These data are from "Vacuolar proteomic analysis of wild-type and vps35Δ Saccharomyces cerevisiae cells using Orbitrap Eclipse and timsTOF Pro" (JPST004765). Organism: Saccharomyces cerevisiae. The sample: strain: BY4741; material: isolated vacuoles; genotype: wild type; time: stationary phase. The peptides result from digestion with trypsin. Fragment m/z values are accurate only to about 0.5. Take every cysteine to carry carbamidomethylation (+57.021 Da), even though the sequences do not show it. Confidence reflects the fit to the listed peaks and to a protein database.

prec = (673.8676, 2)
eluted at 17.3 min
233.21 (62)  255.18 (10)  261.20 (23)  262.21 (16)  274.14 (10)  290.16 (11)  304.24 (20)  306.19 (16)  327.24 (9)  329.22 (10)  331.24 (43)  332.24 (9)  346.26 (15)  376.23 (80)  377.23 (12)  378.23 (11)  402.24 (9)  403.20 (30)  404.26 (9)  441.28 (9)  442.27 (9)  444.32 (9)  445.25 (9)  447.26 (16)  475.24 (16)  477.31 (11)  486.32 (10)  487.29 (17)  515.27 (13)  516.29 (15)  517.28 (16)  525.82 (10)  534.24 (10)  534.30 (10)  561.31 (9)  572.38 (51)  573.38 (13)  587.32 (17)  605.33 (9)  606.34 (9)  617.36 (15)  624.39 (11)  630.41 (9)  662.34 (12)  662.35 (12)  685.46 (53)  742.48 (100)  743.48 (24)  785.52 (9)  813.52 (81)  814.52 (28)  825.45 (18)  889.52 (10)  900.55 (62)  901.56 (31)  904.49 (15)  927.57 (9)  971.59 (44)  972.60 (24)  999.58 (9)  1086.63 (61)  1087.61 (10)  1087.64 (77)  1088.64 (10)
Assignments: 233.21 [a2] | 261.20 [b2] | 331.24 [y3] | 376.23 [b3] | 377.23 [b3 isotope] | 444.32 [y4] | 447.26 [b4] | 486.32 [y10++] | 516.29 [b5-H2O] | 534.24 [b5] | 572.38 [y5] | 573.38 [y5 isotope] | 587.32 [b6-H2O] | 605.33 [b6] | 617.36 [y12++] | 662.34 [b7] | 685.46 [y6] | 742.48 [y7] | 743.48 [y7 isotope] | 813.52 [y8] | 814.52 [y8 isotope] | 900.55 [y9] | 901.56 [y9 isotope] | 971.59 [y10] | 972.60 [y10 isotope] | 999.58 [b10-NH3] | 1086.63 [y11] | 1087.61 [y11 isotope]
Rank 1: IFDASAGIQLSPK
Conf.: confident, 99%
Chemical formula: C61H99N15O19
Theoretical neutral mass: 1345.7242 Da
Error: -2.6 ppm
Share of listed intensity explained: 65%
Backbone bonds with an ion: 10 of 12
Precursor neutral mass: 1345.721 Da
Specificity: one end was not made by the enzyme
Order taken from the database: S11-K13